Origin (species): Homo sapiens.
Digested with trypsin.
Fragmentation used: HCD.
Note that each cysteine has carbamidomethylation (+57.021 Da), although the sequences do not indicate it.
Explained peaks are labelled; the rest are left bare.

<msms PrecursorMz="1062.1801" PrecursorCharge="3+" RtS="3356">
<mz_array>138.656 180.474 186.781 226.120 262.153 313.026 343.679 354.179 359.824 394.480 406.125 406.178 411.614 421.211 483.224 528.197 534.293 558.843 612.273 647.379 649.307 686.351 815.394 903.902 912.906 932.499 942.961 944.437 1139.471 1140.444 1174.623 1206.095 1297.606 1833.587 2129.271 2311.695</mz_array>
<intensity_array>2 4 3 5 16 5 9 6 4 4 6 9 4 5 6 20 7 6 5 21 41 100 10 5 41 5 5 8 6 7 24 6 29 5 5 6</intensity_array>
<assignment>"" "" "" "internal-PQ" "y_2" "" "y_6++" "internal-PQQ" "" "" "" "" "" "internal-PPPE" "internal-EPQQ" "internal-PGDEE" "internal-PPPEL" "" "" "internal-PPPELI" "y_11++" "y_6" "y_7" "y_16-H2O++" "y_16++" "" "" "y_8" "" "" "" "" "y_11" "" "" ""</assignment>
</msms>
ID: SVPPPELIGPMLEPGDEEPQQEEPPTESR
ID confidence: weak, 60%
Neutral mass: 3183.518 Da